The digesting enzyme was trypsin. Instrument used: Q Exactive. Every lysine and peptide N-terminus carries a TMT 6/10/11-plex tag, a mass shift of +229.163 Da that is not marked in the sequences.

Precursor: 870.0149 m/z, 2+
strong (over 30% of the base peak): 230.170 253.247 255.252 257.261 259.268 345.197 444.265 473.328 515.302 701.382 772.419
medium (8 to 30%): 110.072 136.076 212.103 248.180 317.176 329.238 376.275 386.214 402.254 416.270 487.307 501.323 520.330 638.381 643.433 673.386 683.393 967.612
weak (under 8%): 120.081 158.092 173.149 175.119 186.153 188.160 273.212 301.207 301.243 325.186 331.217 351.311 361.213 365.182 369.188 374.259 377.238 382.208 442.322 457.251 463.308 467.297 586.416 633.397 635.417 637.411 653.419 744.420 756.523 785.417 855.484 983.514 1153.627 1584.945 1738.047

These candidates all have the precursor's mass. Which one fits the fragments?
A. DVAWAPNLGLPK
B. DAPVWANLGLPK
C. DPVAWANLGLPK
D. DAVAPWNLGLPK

Best fit: A

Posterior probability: 99%
Ion assignments: intact tag 230.170, int. PNL 325.186, b1 345.197, y1 376.275, int. PNLG 382.208, a2 416.270, b2 444.265, y2 473.328, a3 487.307, b3 515.302, y3 586.416, y4 643.433, a4 673.386, b4 701.382, a5 744.420, y5 756.523, b5 772.419, y7 967.612, b7 983.514, b9 1153.627